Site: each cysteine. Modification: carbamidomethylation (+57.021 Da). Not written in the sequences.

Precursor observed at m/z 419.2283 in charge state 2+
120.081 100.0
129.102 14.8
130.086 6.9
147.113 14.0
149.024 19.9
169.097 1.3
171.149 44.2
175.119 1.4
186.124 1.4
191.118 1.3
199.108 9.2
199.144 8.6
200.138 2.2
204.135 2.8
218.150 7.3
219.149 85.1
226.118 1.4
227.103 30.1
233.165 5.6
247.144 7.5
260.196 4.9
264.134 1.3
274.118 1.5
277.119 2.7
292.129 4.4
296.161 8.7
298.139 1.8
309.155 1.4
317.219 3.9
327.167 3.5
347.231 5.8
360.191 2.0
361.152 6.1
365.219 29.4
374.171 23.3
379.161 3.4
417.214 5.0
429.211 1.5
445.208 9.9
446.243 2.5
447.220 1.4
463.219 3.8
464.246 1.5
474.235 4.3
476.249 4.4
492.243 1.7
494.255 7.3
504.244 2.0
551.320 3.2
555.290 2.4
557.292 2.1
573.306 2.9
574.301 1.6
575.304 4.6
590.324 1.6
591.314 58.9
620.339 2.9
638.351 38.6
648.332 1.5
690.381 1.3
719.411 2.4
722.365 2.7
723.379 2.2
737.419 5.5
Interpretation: FVPQ[+0.9840]FAK
Match probability: 99%
Formula: C42H60N8O10; Calculated monoisotopic mass: 836.4432 Da; Share of listed intensity explained: 64%; Protein's organism: Homo sapiens; Measured neutral mass: 836.442 Da; Residues whose order the peaks leave open: P3-Q4
Peak labels: {"120.081": "imm(F)", "129.102": "y1-18", "130.086": "y1-17", "147.113": "y1", "199.108": "int PQ[+0.9840]-28", "200.138": "y2-18", "218.150": "y2", "219.149": "a2", "227.103": "int PQ[+0.9840]", "247.144": "b2", "277.119": "int Q[+0.9840]F", "296.161": "y5^2+", "365.219": "y3", "374.171": "int PQ[+0.9840]F", "445.208": "int PQ[+0.9840]FA", "476.249": "y4-18", "591.314": "y5", "690.381": "y6"}
Probably mixed in: VVSGFSLK, charge 2, m/z 418.75; its peaks: b2 199.144, y2 260.196, y3 347.231, y5 551.320, y6 638.351, y7 737.419

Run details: The specimen is from Homo sapiens. The protease here was trypsin. Precursors were fragmented using HCD.